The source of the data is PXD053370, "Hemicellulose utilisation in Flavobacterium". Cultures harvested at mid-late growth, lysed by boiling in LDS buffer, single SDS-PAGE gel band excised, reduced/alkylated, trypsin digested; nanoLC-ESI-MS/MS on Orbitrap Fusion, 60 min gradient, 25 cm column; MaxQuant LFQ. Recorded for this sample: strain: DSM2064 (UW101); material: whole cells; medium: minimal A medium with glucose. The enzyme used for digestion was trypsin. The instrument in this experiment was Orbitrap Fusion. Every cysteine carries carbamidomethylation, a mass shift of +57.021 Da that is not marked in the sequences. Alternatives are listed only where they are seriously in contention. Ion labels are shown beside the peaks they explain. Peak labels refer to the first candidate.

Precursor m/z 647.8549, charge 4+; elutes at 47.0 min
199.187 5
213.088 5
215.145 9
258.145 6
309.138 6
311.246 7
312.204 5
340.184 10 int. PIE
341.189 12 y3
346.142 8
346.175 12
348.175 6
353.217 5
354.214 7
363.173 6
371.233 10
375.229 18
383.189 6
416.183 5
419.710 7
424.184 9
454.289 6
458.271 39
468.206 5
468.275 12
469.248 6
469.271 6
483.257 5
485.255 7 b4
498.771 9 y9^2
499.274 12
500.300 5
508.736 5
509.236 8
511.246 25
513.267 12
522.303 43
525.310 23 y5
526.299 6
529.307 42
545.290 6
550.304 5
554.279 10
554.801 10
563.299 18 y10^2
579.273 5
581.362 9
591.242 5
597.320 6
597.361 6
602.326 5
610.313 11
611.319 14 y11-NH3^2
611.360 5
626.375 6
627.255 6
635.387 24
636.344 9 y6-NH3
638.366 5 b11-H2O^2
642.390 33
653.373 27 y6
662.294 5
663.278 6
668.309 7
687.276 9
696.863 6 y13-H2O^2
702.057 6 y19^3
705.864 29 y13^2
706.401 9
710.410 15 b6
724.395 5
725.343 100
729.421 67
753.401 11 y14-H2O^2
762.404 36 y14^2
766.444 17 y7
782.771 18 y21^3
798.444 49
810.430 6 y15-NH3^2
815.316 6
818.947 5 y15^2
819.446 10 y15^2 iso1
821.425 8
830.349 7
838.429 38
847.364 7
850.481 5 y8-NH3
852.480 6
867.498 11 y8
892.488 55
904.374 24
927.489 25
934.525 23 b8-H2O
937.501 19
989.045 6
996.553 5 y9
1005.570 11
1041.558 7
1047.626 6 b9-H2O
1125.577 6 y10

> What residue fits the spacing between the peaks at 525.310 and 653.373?
The spacing comes out at 128.063. That corresponds to glutamine (Q), residue mass 128.059.

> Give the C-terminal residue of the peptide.
Lysine, symbol K.

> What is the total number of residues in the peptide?
The peptide is 23 residues long.

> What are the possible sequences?
* ELLEKPIELLDGIEETLQALHGK (prob. 0.99)
Probably mixed in: NQFAEANAGLEYLFSLR, charge 3, m/z 648.32; its peaks: y4 522.303, y5 635.387, y6 798.444, y7 927.489